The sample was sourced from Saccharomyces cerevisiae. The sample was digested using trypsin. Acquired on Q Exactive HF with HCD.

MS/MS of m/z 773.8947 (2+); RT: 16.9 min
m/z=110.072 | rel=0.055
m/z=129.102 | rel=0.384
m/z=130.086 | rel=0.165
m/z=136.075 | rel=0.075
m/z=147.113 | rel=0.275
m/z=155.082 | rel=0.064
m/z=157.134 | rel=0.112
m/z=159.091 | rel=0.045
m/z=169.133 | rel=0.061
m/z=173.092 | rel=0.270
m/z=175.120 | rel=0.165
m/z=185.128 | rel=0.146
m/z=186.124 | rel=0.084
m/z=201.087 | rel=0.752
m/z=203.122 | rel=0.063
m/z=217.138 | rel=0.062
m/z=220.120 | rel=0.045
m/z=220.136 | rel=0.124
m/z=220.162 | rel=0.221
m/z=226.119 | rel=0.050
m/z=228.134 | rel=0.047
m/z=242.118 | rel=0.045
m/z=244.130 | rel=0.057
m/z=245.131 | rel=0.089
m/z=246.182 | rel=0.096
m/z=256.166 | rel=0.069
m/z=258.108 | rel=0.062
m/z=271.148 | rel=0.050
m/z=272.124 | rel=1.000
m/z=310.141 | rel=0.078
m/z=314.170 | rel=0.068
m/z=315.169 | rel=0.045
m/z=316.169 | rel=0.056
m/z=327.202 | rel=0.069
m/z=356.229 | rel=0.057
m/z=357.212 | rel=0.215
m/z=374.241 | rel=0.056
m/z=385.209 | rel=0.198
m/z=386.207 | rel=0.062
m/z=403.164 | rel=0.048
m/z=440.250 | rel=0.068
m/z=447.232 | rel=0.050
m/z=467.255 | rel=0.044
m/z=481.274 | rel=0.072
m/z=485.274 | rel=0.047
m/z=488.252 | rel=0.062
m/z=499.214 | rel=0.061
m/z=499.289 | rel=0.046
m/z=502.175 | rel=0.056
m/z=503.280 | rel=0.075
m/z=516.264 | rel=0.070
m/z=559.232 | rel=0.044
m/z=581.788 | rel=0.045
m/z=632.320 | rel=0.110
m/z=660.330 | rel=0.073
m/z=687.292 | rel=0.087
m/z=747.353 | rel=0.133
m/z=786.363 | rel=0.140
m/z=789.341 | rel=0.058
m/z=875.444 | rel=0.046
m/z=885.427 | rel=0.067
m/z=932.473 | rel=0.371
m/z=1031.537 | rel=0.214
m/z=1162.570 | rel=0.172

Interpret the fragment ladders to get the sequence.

With m/z 773.8947 and charge 2+, the precursor has a neutral mass of 1545.775 Da.

For the y series, read from the C-terminus and start from water plus a proton (19.018):
y1 147.113: +128.095 = K
y2 246.182: +99.069 = V
y3 374.241: +128.059 = Q
y4 503.280: +129.039 = E
y5 632.320: +129.040 = E
y6 747.353: +115.033 = D
y7 875.444: +128.091 = K
y8 932.473: +57.029 = G
y9 1031.537: +99.064 = V
y10 1162.570: +131.033 = M
The last y ion falls 384.21 short of MH+, which corresponds to residues left unassigned

With a proton (1.007) as the starting point, the b ladder from the N-terminus reads:
b2 201.087: +200.080 = a gap that fits A + E (order open)
b3 272.124: +71.037 = A
b4 385.209: +113.085 = L/I

Putting the steps together: (200.080 Da)ALMVGKDEEQVK. This is not a full sequence. Mass does not tell L from I, so L stands for either.

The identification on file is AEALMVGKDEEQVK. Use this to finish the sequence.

AE accounts for the 200.080 gap (calc. 200.080).
Calculated mass 1545.771 Da; observed 1545.775 Da.

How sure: 0.99
Peak identities: 147.11 is y(1), 246.18 is y(2), 374.24 is y(3), 503.28 is y(4), 632.32 is y(5), 747.35 is y(6), 875.44 is y(7), 932.47 is y(8), 1031.54 is y(9), 516.26 is y(9)(2+), 1162.57 is y(10), 581.79 is y(10)(2+), 201.09 is b(2), 272.12 is b(3), 385.21 is b(4), 129.10 is y(1)-18, 130.09 is y(1)-17, 356.23 is y(3)-18, 357.21 is y(3)-17, 485.27 is y(4)-18, 173.09 is a(2), 244.13 is a(3), 157.13 is internal AL-28, 185.13 is internal AL, 186.12 is internal GK, 217.14 is internal LM-28, 228.13 is internal QV, 245.13 is internal LM, 258.11 is internal EQ, 314.17 is internal EAL, 316.17 is internal ALM, 502.18 is internal DEEQ